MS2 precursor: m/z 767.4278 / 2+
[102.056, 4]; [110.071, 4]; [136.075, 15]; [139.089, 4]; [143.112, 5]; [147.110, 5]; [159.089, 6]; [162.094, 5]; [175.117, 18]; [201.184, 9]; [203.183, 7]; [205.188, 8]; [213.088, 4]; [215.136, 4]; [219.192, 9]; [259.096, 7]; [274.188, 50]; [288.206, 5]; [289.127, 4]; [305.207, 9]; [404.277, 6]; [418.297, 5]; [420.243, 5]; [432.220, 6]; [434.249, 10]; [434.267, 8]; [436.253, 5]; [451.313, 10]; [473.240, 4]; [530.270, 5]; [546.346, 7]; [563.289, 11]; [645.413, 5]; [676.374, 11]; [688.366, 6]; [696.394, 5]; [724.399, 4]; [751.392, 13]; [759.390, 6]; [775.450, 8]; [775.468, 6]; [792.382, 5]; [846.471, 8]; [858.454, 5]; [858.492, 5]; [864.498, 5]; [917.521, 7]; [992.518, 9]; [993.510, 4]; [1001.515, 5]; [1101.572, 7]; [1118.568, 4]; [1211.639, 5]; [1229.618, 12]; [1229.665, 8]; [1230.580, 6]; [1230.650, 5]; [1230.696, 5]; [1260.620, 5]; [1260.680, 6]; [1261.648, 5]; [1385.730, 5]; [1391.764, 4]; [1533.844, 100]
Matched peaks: 175.117 [y1+], 274.188 [y2+], 305.207 [cleaved tag], 434.249 [b1+], 563.289 [b2+], 676.374 [b3+], 688.366 [y6+], 759.390 [y7+], 775.450 [b4+], 846.471 [b5+], 858.454 [y8+], 917.521 [b6+], 1260.680 [b9+]
Best hit: [iTRAQ8plex]-EELVAAVEDVR
Confidence: 0.99
Alternative assignments: nothing close
Formula: C59[13C]7H112N17[15N]O23 | Theoretical neutral mass: 1532.8353 Da | Precursor error: +3.8 ppm | Intensity explained: 28% | Cleavages seen: 8 of 10 | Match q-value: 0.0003 | Stretches of unproven order: V7-D9

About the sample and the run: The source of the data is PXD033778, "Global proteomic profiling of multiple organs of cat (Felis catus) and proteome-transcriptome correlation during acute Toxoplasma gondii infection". The sample derives from Felis catus. Conditions of this sample: time: 7 days post-infection. The proteins had been digested by trypsin. Instrument = TripleTOF 5600.